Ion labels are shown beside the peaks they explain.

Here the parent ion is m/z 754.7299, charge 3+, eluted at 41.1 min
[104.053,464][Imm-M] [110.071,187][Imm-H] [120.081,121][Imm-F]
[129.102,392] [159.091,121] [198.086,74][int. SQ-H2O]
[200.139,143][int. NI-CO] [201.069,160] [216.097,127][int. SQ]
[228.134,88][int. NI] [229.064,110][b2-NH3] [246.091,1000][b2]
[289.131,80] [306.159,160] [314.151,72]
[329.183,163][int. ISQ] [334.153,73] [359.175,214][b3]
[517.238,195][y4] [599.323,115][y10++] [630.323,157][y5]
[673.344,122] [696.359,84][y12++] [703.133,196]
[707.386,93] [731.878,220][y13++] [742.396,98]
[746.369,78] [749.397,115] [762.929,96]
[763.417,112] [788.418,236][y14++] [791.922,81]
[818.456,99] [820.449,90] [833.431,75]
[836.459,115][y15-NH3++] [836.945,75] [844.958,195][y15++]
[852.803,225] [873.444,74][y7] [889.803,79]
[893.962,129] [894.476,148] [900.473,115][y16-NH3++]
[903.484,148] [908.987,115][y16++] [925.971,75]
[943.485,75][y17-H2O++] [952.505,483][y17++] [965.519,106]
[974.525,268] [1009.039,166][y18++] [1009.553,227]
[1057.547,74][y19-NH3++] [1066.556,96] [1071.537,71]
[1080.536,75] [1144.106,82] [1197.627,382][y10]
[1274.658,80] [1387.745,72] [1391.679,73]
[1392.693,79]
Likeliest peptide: MNISQLIAGHPNLKDIHFDV
Conf.: secure
Mods: none | Molecular formula: C101H160N28O29S | Backbone bonds with an ion: 11 of 19 | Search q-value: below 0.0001 | Protein match: Methionyl-tRNA formyltransferase (fmt, B2UQR9) | Position in protein: 295-314 | Protein's organism: Akkermansia muciniphila | Measured neutral mass: 2261.168 Da | Order not shown by the fragments: M1-N2, G9-H10, P11-L13, K14-D15, H17-V20

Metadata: The specimen is from Akkermansia muciniphila ATCC BAA-835. Sample details: strain: MucT (ATCC BAA-835); material: cells; medium: basal medium; treatment: vehicle control; time: 12 h. Proteins were subjected to digestion with trypsin. Acquired on Orbitrap Exploris 480 with HCD.